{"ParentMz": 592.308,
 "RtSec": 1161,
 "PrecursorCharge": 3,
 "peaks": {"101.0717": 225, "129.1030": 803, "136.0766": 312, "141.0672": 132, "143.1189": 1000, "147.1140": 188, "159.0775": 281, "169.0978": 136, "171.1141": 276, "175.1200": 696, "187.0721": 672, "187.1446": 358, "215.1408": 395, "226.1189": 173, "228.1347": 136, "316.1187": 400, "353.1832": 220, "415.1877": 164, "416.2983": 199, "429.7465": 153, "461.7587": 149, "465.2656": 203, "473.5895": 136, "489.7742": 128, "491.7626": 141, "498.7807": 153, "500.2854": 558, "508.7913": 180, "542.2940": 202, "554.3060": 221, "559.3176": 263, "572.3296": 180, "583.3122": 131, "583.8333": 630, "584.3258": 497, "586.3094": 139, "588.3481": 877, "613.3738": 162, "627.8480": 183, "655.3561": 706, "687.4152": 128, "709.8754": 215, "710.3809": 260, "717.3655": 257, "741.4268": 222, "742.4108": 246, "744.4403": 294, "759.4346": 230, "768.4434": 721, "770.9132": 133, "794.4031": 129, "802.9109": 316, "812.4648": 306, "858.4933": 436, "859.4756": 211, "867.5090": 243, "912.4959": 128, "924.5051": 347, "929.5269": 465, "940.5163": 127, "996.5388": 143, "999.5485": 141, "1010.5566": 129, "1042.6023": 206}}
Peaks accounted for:
  175.12 y1
  416.30 y3
  588.35 y5
  687.42 y6
  744.44 y7
  858.49 y8
  429.75 y8++
  929.53 y9
  465.27 y9++
  1042.60 y10
  572.33 y11++
  709.88 y13++
  802.91 y15++
  171.11 b2
  228.13 b3
  912.50 y9-NH3
  627.85 y12-NH3++
  770.91 y15-CH4SO++
  794.40 y15-NH3++
  143.12 a2
  586.31 precursor-H2O+++
  101.07 imm. Q
  710.38 y13++ M+1
Interpretation: GLGEM[Oxidation]QTLANGVGDLKR (90%)
Calculated mass: 1773.9043 Da | Explained intensity: 37% | Protein: DNA recombination RmuC (DEACI_4032, A0A8S0WA76) | Position in protein: 162-178 | Organism: Acididesulfobacillus acetoxydans | Measured neutral mass: 1773.902 Da

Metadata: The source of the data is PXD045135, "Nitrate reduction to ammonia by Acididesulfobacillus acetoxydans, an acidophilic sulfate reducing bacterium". Organism(s): Acididesulfobacillus acetoxydans. Sample conditions: strain: DSM 29876; material: cells; medium: anoxic basal medium with glycerol and yeast extract; time: mid-exponential phase; treatment: nitrate as electron acceptor (20 mM nitrate). Proteins were proteolysed with trypsin. Instrument and fragmentation method: Orbitrap Exploris 480, HCD.